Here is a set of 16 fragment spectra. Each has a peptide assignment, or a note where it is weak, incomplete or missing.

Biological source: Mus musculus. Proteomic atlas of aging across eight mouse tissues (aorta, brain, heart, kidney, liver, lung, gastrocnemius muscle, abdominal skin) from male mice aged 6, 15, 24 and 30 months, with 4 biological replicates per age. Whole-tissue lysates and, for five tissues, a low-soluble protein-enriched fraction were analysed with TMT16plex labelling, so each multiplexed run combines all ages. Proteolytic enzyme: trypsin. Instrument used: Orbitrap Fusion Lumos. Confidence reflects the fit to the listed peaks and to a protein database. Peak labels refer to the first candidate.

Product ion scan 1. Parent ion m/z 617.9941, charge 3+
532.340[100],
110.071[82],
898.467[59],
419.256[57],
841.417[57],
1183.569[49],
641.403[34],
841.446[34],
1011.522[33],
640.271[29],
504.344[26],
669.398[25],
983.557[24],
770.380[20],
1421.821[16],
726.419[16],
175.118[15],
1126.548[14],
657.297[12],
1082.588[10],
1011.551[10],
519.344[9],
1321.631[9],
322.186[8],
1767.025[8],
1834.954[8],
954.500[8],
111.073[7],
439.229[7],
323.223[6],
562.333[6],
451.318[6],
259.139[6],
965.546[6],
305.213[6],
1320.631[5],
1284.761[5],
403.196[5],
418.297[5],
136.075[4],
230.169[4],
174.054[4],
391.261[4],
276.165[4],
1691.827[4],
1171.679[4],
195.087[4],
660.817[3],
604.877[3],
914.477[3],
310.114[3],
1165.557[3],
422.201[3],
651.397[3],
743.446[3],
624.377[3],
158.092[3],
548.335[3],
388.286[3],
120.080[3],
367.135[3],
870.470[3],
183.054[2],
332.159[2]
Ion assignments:
y1: 175.118
y2: 276.165
y3: 439.229
y4: 657.297
y5: 770.380
y6: 841.417
y7: 954.500
y8: 1011.522
y9: 1126.548
y10: 1183.569
y11: 1320.631
y11++: 660.817
b1: 419.256
b2: 532.340
b3: 669.398
b4: 726.419
b5: 841.446
b6: 898.467
b7: 1011.551
b8: 1082.588
y1-NH3: 158.092
y2-NH3: 259.139
y3-NH3: 422.201
y4-NH3: 640.271
y10-H2O: 1165.557
a1: 391.261
a2: 504.344
a3: 641.403
a6: 870.470
a7: 983.557
HG internal: 195.087
HGD internal: 310.114
LW(+31.99) internal: 332.159
HGDG internal: 367.135
ALW(+31.99) internal: 403.196
imm(H): 110.071
imm(Y): 136.075
intact tag: 305.213
imm(H) 13C: 111.073
Rank 1: (+304.21)-NLHGDGIALW(+31.99)YTR
Estimated confidence: probable

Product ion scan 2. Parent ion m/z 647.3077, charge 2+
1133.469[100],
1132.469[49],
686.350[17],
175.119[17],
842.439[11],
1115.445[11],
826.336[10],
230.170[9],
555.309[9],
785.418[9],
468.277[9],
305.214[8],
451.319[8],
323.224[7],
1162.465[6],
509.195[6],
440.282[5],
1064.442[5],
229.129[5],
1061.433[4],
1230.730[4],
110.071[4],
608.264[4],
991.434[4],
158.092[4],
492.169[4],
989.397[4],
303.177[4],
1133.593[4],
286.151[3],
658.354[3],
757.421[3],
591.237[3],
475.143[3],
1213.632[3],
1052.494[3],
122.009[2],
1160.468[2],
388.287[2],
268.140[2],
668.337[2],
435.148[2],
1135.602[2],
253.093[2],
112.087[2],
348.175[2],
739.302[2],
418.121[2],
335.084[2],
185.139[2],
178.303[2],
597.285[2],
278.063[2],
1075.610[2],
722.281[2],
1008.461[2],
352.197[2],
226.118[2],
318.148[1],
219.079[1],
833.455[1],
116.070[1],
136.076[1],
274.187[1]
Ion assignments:
y1: 175.119
y2: 303.177
y4: 509.195
y5: 608.264
y6: 739.302
y7: 826.336
b1: 468.277
b2: 555.309
b3: 686.350
b4: 785.418
b5: 842.439
b6: 991.434
y1-NH3: 158.092
y2-NH3: 286.151
y3-NH3: 435.148
y4-NH3: 492.169
y5-NH3: 591.237
y6-NH3: 722.281
b3-H2O: 668.337
a1: 440.282
a3: 658.354
a4: 757.421
SMV internal: 318.148
GC[+45.9877]Q internal: 335.084
imm(R-NH3): 112.087
imm(Y): 136.076
intact tag: 305.214
Rank 1: [+304.2071]-YSMVGC[+45.9877]QR
Estimated confidence: probable

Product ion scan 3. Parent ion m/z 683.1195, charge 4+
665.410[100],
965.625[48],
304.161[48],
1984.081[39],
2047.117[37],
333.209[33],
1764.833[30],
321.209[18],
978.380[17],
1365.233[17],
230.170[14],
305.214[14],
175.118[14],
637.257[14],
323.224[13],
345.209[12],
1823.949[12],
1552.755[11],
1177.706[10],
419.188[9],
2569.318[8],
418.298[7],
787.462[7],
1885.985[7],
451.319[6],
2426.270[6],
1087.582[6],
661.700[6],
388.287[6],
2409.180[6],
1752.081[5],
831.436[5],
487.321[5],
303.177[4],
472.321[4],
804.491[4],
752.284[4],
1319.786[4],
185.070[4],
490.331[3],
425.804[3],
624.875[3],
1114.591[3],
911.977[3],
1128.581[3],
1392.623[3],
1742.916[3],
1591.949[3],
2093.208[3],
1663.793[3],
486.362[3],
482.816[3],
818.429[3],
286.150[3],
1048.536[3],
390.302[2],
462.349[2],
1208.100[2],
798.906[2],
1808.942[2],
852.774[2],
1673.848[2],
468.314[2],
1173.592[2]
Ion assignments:
y1: 175.118
y2: 304.161
y3: 419.188
y4: 637.257
y5: 752.284
y7: 978.380
y10: 1552.755
y12: 1764.833
b1: 418.298
b2++: 425.804
b3: 965.625
b5: 1177.706
b6++: 624.875
b7: 1319.786
b8: 1752.081
b11: 2093.208
y2-H2O: 286.150
a1: 390.302
prec++: 1365.233
PDAAK(+304.21) internal: 787.462
intact tag: 305.214
Rank 1: (+304.21)-IK(+304.21)DPDAAK(+304.21)PEDW(+31.99)DER
Estimated confidence: probable

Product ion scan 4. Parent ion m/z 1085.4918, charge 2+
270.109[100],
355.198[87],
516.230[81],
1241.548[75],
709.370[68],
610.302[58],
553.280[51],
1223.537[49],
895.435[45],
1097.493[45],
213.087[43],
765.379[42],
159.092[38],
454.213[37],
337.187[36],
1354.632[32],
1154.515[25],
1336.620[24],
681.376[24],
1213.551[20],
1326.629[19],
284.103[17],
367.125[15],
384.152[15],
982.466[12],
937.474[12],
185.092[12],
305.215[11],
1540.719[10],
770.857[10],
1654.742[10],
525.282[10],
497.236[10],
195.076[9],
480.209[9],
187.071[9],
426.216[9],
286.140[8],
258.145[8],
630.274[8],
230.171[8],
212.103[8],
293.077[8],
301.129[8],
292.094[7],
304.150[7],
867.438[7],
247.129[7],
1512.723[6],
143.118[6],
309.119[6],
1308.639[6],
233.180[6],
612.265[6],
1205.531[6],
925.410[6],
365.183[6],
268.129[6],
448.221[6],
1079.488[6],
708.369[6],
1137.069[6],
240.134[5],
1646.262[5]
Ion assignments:
y2: 247.129
y3: 304.150
y5: 516.230
y6: 630.274
b1: 454.213
b2: 553.280
b3: 610.302
b4: 709.370
b6: 895.435
b7: 982.466
b8: 1097.493
b9: 1154.515
b10: 1241.548
b11: 1354.632
b12: 1540.719
b13: 1654.742
y3-H2O: 286.140
y6-H2O: 612.265
b8-H2O: 1079.488
b10-H2O: 1223.537
b11-H2O: 1336.620
a1: 426.216
a2: 525.282
a4: 681.376
a6: 867.438
a10: 1213.551
a11: 1326.629
a12: 1512.723
PD-CO internal: 185.092
GE internal: 187.071
NP internal: 212.103
PD internal: 213.087
GSI-H2O internal: 240.134
GSI internal: 258.145
PDG internal: 270.109
WN internal: 301.129
NPDG internal: 384.152
imm(W): 159.092
intact tag: 305.215
Rank 1: [+304.2071]-C[+45.9877]VGVGESDGSIWNPDGID
Estimated confidence: probable

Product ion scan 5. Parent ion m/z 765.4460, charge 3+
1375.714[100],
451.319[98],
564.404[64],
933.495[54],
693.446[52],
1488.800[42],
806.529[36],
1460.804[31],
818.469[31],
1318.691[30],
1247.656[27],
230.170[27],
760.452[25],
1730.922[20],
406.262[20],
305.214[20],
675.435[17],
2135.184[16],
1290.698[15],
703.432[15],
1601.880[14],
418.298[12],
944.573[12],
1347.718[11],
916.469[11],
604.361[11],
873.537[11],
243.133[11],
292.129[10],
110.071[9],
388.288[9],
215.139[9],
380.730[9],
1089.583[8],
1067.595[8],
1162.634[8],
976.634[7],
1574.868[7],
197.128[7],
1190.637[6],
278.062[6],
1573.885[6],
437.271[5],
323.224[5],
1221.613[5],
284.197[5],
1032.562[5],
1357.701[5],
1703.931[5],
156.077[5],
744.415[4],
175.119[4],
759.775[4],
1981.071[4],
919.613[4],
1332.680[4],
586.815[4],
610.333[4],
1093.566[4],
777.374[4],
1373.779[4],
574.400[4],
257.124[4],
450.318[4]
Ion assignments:
y1: 451.319
y2: 564.404
y3: 693.446
y4: 806.529
y5: 919.613
y6: 976.634
b1: 418.298
b2: 574.400
b4: 818.469
b5: 933.495
b6: 1032.562
b7: 1089.583
b8: 1190.637
b9: 1247.656
b10: 1318.691
b11: 1375.714
b12: 1488.800
b13: 1601.880
b14: 1730.922
y3-H2O: 675.435
y13-H2O: 1573.885
y13-NH3: 1574.868
b5-NH3: 916.469
b8-H2O++: 586.815
b11-H2O: 1357.701
a8: 1162.634
a10: 1290.698
a11: 1347.718
a12: 1460.804
prec-NH3+++: 759.775
LE-CO internal: 215.139
LE internal: 243.133
GLL internal: 284.197
intact tag: 305.214
Rank 1: (+304.21)-LREDDVGTGAGLLEIK(+304.21)
Estimated confidence: confident

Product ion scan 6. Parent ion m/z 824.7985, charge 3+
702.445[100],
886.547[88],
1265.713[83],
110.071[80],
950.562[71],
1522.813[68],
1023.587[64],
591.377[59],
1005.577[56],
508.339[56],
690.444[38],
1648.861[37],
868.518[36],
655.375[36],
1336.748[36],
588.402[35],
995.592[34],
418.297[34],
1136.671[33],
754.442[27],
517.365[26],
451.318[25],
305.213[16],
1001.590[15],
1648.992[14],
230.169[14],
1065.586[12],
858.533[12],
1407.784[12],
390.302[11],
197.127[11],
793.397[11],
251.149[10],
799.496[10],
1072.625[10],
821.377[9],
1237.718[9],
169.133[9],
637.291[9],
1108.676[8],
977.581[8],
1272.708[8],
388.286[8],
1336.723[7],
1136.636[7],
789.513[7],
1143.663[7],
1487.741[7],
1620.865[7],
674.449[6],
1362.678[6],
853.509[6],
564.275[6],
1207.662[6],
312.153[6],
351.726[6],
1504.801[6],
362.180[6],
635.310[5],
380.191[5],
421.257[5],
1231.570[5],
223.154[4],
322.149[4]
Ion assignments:
y1: 451.318
y2: 508.339
y3: 655.375
y4: 754.442
y5: 853.509
y6: 950.562
y7: 1065.586
y8: 1136.636
y9: 1207.662
b1: 418.297
b2: 517.365
b3: 588.402
b4: 702.445
b5: 799.496
b7: 1023.587
b8: 1136.671
b9: 1265.713
b10: 1336.748
b11: 1407.784
b12: 1522.813
y3-CH4SO: 591.377
y4-CH4SO: 690.444
y5-CH4SO: 789.513
y7-CH4SO: 1001.590
y8-CH4SO: 1072.625
y9-CH4SO: 1143.663
y10-CH4SO: 1272.708
b6-H2O: 868.518
b7-H2O: 1005.577
b12-H2O: 1504.801
a1: 390.302
a4: 674.449
a7: 995.592
a8: 1108.676
a9: 1237.718
PV-CO internal: 169.133
PV internal: 197.127
HL-CO internal: 223.154
HL internal: 251.149
DPV internal: 312.153
PSH internal: 322.149
HLE-H2O internal: 362.180
HLE internal: 380.191
PSHLE internal: 564.275
PSHLEA internal: 635.310
imm(H): 110.071
intact tag: 305.213
Rank 1: (+304.21)-LVANPSHLEAADPVVM(+15.99)GK(+304.21)
Estimated confidence: confident

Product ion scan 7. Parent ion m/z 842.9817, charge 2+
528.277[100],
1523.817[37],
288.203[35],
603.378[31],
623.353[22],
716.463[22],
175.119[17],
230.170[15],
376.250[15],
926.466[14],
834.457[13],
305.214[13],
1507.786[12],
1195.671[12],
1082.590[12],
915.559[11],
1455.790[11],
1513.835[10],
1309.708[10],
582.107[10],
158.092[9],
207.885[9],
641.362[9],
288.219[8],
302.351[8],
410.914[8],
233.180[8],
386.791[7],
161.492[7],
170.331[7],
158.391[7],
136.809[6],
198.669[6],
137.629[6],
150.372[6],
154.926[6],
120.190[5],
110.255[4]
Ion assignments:
y1: 175.119
y2: 288.203
y4: 528.277
y5: 641.362
y9: 1082.590
y10: 1195.671
y11: 1309.708
b1: 376.250
b3: 603.378
b4: 716.463
b6: 915.559
y1-NH3: 158.092
y5-H2O: 623.353
intact tag: 305.214
Rank 1: (+304.21)-ANLLQAEIE(-18.01)ELR
Estimated confidence: possible
Close rivals: (+304.21)-ANLLQAEIEE(-18.01)LR [possible]
Same sequence; the site is what is uncertain.

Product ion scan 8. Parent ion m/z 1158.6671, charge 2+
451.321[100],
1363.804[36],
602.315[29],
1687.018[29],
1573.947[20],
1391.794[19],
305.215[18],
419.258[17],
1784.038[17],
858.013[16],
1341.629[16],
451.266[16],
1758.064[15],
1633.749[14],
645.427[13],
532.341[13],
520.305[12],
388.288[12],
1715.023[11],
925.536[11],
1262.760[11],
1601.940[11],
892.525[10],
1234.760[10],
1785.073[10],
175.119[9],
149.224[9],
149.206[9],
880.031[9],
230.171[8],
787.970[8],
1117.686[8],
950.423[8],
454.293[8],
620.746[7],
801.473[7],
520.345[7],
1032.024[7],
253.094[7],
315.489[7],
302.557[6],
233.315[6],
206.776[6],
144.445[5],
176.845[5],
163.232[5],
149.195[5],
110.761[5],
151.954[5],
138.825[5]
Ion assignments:
y1: 451.321
b1: 419.258
b2: 532.341
b3: 645.427
b9: 1262.760
b10: 1391.794
b12: 1601.940
b12++: 801.473
b13: 1715.023
b13++: 858.013
a9: 1234.760
a10: 1363.804
a12: 1573.947
a13: 1687.018
intact tag: 305.215
Rank 1: [+304.2071]-NILGGTVFREPIIC[+45.9877]K[+304.2071] as its M+2 isotope
Estimated confidence: likely

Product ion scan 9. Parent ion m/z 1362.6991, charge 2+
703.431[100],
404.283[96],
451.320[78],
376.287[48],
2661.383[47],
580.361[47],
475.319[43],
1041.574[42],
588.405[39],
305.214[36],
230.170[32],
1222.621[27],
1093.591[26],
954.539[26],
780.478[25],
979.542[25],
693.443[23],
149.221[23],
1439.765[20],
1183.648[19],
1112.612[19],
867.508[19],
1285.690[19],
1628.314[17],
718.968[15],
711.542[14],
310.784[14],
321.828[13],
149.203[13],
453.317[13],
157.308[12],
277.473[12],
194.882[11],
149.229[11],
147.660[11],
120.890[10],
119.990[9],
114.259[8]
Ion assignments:
y1: 451.320
y2: 580.361
y3: 693.443
y4: 780.478
y5: 867.508
y6: 954.539
y7: 1041.574
y8: 1112.612
y9: 1183.648
b1: 404.283
b2: 475.319
b3: 588.405
b4: 703.431
b6: 979.542
b7: 1093.591
b8: 1222.621
a1: 376.287
intact tag: 305.214
Rank 1: (+304.21)-VALDFENEM(+15.99)ATAASSSSLEK(+304.21)
Estimated confidence: confident

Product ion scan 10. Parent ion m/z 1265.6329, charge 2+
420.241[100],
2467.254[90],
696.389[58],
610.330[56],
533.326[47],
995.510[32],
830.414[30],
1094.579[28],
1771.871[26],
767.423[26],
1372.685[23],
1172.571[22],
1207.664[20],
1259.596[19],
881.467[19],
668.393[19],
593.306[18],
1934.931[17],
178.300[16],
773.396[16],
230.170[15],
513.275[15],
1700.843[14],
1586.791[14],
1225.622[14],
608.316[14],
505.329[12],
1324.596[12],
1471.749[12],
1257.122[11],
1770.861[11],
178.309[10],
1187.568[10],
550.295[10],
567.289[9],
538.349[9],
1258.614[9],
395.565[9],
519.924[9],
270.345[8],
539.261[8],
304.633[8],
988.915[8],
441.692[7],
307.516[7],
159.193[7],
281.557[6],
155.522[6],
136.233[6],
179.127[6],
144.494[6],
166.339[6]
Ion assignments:
y5: 513.275
y6: 610.330
y7: 773.396
b1: 420.241
b2: 533.326
b3: 696.389
b4: 767.423
b5: 881.467
b6: 995.510
b7: 1094.579
b8: 1207.664
y6-NH3: 593.306
y12-CH4SO: 1172.571
y13-CH4SO: 1259.596
y14-CH4SO: 1372.685
y15-CH4SO: 1471.749
a2: 505.329
a3: 668.393
prec-NH3++: 1257.122
Rank 1: (+304.21)-DLYANNVLSGGTTM(+15.99)YPGIAD(-18.01)R
Estimated confidence: likely

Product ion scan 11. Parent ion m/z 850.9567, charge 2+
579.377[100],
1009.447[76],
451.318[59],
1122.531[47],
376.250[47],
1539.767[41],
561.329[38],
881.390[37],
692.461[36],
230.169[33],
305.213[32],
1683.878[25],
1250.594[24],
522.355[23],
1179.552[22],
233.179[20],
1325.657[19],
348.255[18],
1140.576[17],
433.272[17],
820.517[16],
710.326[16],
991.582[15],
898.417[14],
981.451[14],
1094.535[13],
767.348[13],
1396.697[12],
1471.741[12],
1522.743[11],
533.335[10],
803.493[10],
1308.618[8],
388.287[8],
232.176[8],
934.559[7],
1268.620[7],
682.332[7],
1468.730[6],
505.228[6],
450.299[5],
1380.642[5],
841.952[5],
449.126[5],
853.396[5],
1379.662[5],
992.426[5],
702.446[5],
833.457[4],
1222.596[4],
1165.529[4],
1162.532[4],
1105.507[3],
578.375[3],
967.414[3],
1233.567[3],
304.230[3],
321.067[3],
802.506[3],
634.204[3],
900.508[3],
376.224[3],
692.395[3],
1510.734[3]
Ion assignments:
y1: 451.318
y2: 522.355
y3: 579.377
y4: 692.461
y5: 820.517
y6: 934.559
y7: 991.582
y8: 1140.576
y10: 1325.657
b1: 376.250
b2: 433.272
b3: 561.329
b4: 710.326
b5: 767.348
b6: 881.390
b7: 1009.447
b8: 1122.531
b9: 1179.552
b10: 1250.594
y5-NH3: 803.493
b7-NH3: 992.426
b8-NH3: 1105.507
b9-NH3: 1162.532
b10-NH3: 1233.567
a1: 348.255
a3: 533.335
a4: 682.332
a6: 853.396
a7: 981.451
a8: 1094.535
a10: 1222.596
prec-H2O++: 841.952
C[+45.9877]GN internal: 321.067
QC[+45.9877]GN internal: 449.126
intact tag: 305.213
Rank 1: [+304.2071]-AGQC[+45.9877]GNQIGAK[+304.2071]
Estimated confidence: probable

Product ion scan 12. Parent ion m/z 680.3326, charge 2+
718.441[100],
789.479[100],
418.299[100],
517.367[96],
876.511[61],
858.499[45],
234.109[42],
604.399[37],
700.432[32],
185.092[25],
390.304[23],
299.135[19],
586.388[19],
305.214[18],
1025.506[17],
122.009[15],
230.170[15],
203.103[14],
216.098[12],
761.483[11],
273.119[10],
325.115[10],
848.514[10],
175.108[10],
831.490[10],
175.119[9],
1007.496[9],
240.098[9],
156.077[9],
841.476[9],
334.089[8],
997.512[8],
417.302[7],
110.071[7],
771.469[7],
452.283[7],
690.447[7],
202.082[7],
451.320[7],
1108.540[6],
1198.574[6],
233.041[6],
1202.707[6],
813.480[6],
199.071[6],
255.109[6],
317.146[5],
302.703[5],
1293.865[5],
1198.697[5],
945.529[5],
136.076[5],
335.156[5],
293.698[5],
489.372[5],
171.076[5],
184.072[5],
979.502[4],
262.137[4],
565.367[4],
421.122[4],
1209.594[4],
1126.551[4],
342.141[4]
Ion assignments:
y2: 234.109
y3: 335.156
b1: 418.299
b2: 517.367
b3: 604.399
b4: 718.441
b5: 789.479
b6: 876.511
b7: 1025.506
b8: 1126.551
y2-H2O: 216.098
y3-H2O: 317.146
b3-H2O: 586.388
b4-H2O: 700.432
b5-H2O: 771.469
b6-H2O: 858.499
b7-H2O: 1007.496
b8-H2O: 1108.540
b9-H2O: 1209.594
a1: 390.304
a2: 489.372
a4: 690.447
a5: 761.483
a6: 848.514
a7: 997.512
TT-CO internal: 175.108
SN-H2O internal: 184.072
TT-H2O internal: 185.092
SN internal: 202.082
TT internal: 203.103
SNA-H2O internal: 255.109
SNA internal: 273.119
intact tag: 305.214
Rank 1: [+304.2071]-IVSNASC[+45.9877]TTN
Estimated confidence: probable

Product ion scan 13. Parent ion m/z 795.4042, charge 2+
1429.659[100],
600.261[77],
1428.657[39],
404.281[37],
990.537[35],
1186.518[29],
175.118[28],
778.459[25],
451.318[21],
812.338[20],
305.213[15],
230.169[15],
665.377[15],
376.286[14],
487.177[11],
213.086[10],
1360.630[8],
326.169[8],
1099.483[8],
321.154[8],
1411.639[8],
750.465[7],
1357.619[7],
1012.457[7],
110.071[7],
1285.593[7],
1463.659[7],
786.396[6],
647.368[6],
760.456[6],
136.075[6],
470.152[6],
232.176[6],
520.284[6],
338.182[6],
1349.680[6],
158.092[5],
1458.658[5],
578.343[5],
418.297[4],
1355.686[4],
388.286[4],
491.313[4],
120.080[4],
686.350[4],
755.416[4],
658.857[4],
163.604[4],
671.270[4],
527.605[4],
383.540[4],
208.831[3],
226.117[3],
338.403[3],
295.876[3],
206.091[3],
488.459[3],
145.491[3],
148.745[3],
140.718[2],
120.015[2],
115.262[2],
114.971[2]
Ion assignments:
y1: 175.118
y2: 338.182
y3: 487.177
y4: 600.261
y6: 812.338
y8: 1012.457
y9: 1099.483
y10: 1186.518
b1: 404.281
b2: 491.313
b3: 578.343
b4: 665.377
b5: 778.459
b7: 990.537
y1-NH3: 158.092
y2-NH3: 321.154
y3-NH3: 470.152
b4-H2O: 647.368
b5-H2O: 760.456
a1: 376.286
a5: 750.465
prec-H2O++: 786.396
PD internal: 213.086
LPD internal: 326.169
imm(Y): 136.075
intact tag: 305.213
Rank 1: [+304.2071]-VSSSLPDIC[+45.9877]YR
Estimated confidence: probable

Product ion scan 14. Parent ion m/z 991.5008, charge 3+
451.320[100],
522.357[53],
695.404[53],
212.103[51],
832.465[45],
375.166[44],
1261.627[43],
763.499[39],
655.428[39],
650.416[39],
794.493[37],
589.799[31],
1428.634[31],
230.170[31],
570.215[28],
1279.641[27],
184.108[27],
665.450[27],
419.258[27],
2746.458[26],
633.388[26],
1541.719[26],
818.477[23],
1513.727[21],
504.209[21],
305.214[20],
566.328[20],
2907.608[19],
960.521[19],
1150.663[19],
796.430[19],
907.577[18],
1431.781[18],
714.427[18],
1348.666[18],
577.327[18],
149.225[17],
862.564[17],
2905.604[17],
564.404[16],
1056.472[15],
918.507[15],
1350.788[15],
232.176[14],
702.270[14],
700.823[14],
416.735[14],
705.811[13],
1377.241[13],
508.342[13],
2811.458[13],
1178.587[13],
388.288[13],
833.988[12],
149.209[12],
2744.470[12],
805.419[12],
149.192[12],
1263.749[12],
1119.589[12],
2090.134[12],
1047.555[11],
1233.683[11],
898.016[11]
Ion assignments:
y1: 451.320
y2: 522.357
y3: 650.416
y4: 763.499
y5: 862.564
y10: 1431.781
b1: 419.258
b3: 695.404
b4: 832.465
b4++: 416.735
b5: 960.521
b6: 1178.587
b6++: 589.799
b7: 1279.641
b8: 1428.634
b9: 1541.719
y3-NH3: 633.388
b7-H2O: 1261.627
b8-H2O++: 705.811
a9: 1513.727
PDQND internal: 570.215
intact tag: 305.214
Rank 1: [+304.2071]-NYLHQW[+31.9898]TC[+45.9877]LPDQNDVIQAK[+304.2071]
Estimated confidence: possible

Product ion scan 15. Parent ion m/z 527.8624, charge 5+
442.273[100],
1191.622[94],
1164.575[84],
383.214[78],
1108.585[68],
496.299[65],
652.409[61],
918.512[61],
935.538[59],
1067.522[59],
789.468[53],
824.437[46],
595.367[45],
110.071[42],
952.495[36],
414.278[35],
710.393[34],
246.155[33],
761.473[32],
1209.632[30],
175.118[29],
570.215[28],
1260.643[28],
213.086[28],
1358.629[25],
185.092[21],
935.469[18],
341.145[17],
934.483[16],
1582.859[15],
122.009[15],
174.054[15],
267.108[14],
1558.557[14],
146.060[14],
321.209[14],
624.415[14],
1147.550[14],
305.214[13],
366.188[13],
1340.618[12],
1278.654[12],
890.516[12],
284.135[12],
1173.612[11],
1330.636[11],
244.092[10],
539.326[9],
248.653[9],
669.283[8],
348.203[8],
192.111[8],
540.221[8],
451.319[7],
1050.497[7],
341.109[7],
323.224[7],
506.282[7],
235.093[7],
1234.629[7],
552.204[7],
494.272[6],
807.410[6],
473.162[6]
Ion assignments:
y1: 175.118
y2: 246.155
y3: 383.214
y3++: 192.111
y4: 496.299
y4++: 248.653
y5: 595.367
y6: 710.393
y7: 824.437
y8: 952.495
y9: 1067.522
y10: 1164.575
b1: 442.273
b2: 539.326
b3: 652.409
b4: 789.468
b5: 918.512
b6: 1108.585
b7: 1209.632
b8: 1358.629
y3-NH3: 366.188
y7-NH3: 807.410
y8-H2O: 934.483
y8-NH3: 935.469
y9-NH3: 1050.497
y10-NH3: 1147.550
y11-NH3: 1260.643
b7-H2O: 1191.622
b8-H2O: 1340.618
a1: 414.278
a3: 624.415
a4: 761.473
a5: 890.516
a8: 1330.636
PD-CO internal: 185.092
PD internal: 213.086
DQ internal: 244.092
HE internal: 267.108
PDQ internal: 341.145
PLH internal: 348.203
DQND internal: 473.162
PDQND internal: 570.215
PDQNDV internal: 669.283
imm(H): 110.071
intact tag: 305.214
Rank 1: [+304.2071]-HPLHEW[+3.9949]TC[+45.9877]LPDQNDVIHAR
Estimated confidence: possible

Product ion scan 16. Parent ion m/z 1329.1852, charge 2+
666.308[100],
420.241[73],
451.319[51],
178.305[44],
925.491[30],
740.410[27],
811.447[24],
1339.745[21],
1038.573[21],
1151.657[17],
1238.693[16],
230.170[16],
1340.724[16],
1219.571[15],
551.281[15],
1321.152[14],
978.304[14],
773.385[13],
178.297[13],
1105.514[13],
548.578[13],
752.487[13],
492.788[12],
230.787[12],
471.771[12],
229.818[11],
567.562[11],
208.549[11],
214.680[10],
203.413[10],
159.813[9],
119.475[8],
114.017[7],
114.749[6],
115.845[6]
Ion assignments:
y1: 451.319
y4: 740.410
y5: 811.447
y6: 925.491
y7: 1038.573
y8: 1151.657
y9: 1238.693
y10: 1339.745
b1: 420.241
b2: 551.281
b3: 666.308
b7: 1105.514
Rank 1: (+304.21)-N(+0.98)MDPLNDNVTSLLNASSDK(+304.21)
Estimated confidence: confident